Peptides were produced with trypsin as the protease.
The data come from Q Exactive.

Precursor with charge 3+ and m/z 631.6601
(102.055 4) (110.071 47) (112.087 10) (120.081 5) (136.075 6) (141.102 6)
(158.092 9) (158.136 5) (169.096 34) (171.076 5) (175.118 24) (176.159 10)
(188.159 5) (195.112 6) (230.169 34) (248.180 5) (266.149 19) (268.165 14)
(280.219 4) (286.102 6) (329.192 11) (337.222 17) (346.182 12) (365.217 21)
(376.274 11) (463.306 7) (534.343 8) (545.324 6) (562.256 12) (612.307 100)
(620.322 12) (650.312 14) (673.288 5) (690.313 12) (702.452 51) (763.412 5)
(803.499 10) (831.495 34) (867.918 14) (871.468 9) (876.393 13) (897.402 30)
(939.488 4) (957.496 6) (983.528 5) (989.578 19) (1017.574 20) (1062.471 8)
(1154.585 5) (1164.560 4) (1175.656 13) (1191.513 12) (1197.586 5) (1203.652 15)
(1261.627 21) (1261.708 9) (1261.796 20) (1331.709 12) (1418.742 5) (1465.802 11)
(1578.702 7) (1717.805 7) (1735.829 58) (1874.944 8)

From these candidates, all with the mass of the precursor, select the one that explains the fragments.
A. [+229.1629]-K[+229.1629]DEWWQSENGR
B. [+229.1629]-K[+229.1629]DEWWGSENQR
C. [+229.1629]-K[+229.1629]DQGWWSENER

[+229.1629]-K[+229.1629]DEWWQSENGR, listed as A. Matching the b and y ions to the spectrum gives 13 for A, 9 for B and 3 for C.

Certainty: secure, 99%
What each peak is: 702.452 -> b2; 831.495 -> b3; 230.169 -> whole tag; 175.118 -> y1; 1017.574 -> b4; 989.578 -> a4; 1203.652 -> b5; 876.393 -> y7; 1175.656 -> a5; 1331.709 -> b6; 1191.513 -> y9; 690.313 -> y6; 346.182 -> y3; 562.256 -> y5; 803.499 -> a3; 112.087 -> imm. R-NH3; 158.092 -> y1-NH3; 1062.471 -> y8; 673.288 -> y6-NH3; 1418.742 -> b7; 102.055 -> imm. E